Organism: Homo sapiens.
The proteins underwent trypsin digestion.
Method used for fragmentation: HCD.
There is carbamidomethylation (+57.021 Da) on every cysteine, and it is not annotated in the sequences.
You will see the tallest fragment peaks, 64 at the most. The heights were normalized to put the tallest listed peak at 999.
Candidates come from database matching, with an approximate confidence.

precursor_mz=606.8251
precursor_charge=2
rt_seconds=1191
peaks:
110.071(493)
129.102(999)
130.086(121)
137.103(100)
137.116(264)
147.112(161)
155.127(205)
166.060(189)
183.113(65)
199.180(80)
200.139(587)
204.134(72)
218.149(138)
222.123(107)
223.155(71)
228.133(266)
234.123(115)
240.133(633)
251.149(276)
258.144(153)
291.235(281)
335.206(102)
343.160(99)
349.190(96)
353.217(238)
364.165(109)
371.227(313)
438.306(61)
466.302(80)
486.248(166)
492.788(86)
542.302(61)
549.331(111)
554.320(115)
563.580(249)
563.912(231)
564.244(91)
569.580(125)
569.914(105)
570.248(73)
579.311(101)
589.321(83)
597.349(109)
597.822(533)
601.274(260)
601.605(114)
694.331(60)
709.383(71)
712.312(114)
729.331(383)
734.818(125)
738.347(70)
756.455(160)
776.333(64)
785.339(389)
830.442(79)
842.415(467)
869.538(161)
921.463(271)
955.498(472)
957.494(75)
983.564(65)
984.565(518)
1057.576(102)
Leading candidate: EKLIQDHMAK (0.99)
Mods: none
Chemical formula: C52H89N15O16S
Bond coverage: 9 of 9
Protein: Histone acetyltransferase KAT6A (KAT6A, Q92794)
Protein positions: 750-759
Taxon: Homo sapiens
Precursor neutral mass: 1211.636 Da
Order taken from the database: none
Explained peaks:
- 129.10: y1-H2O
- 240.13: b2-H2O
- 200.14: y2-H2O
- 597.82: prec-H2O²⁺
- 110.07: imm H
- 955.50: y8
- 842.42: y7
- 729.33: y6
- 371.23: b3
- 601.27: y5
- 353.22: b3-H2O
- 486.25: y4
- 147.11: y1
- 258.14: b2
- 218.15: y2
- 130.09: y1-NH3
- 712.31: y6-NH3
- 349.19: y3
- 466.30: b4-H2O
- 709.38: b6-H2O
- 542.30: y9²⁺